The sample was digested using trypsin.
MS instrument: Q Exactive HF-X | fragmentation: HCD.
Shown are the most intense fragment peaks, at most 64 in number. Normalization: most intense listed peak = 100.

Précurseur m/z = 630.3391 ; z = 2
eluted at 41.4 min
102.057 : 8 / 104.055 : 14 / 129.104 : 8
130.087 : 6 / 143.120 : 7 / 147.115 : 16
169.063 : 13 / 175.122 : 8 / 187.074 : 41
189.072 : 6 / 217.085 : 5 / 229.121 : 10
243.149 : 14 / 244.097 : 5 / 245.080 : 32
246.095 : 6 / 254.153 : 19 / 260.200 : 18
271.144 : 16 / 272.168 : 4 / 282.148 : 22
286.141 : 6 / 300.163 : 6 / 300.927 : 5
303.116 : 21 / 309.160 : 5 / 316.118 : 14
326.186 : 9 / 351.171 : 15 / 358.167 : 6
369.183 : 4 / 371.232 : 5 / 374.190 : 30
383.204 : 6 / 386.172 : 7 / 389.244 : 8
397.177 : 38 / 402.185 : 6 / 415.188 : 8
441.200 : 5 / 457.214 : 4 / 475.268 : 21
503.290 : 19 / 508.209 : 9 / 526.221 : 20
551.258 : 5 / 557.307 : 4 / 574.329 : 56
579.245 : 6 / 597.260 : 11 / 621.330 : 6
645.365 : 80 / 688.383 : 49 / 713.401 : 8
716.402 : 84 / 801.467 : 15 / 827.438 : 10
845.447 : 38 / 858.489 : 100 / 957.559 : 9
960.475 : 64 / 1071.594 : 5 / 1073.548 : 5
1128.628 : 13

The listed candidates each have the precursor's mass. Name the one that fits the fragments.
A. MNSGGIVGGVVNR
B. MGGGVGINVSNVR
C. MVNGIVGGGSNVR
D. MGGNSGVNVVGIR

MGGGVGINVSNVR, option B. b and y ions that find a matching peak: 3 for A, 12 for B, 5 for C and 5 for D.

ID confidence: almost certain
Peak identities: 858.489 = y8, 688.383 = y6, 374.190 = a5, 303.116 = b4, 475.268 = y4, 271.144 = int(GGGV), 801.467 = y7, 104.055 = immonium M, 1128.628 = y12, 957.559 = y9, 175.122 = y1, 402.185 = b5, 189.072 = b2, 621.330 = parent-H2O^2, 246.095 = b3, 1071.594 = y11, 441.200 = b6-H2O, 557.307 = y5-NH3
Another precursor seems to contribute: EGLDEAAANELK [z=2] - 147.115 = y1, 187.074 = b2, 260.200 = y2, 389.244 = y3, 415.188 = b4, 503.290 = y4, 574.329 = y5, 645.365 = y6, 716.402 = y7, 845.447 = y8, 960.475 = y9